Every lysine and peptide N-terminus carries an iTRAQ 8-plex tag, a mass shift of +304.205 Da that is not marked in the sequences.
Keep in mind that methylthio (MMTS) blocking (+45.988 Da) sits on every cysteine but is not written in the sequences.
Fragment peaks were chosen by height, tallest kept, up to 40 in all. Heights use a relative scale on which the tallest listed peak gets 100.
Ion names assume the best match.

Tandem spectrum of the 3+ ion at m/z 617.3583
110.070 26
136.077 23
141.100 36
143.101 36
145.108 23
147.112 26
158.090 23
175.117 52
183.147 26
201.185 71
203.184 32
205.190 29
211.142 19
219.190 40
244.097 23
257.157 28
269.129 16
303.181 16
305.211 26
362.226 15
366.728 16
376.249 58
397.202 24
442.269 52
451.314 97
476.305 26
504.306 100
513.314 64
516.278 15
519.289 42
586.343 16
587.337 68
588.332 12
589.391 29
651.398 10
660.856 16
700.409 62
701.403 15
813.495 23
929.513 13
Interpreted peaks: y1+ at 175.117, y6+ at 587.337, y7+ at 700.409, y8+ at 813.495, b1+ at 442.269, b2+ at 513.314, b2++ at 257.157, b4++ at 362.226, b7++ at 519.289, y1-NH3+ at 158.090, y13-NH3++ at 660.856, Imm-H at 110.070, cleaved tag at 305.211
Top hit: HAPLADQILAGNAVR
Confidence: very high
Competing matches: none found
PTMs: only the fixed ones
Molecular formula: C74[13C]7H136N25[15N]O23
Matched intensity: 37%
Source protein: Bystin (BYSL, Q13895)
Residues: 16-30
Species: Homo sapiens
Stretches of unproven order: P3-L4, A5-Q7, A10-V14

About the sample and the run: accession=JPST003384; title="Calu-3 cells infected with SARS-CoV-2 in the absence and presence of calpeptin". Organism: Homo sapiens. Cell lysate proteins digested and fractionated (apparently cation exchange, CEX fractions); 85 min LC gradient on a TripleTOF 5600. Experimental condition: strain: Calu-3; material: cells. Protein digestion was performed with trypsin. Acquired on TripleTOF 5600.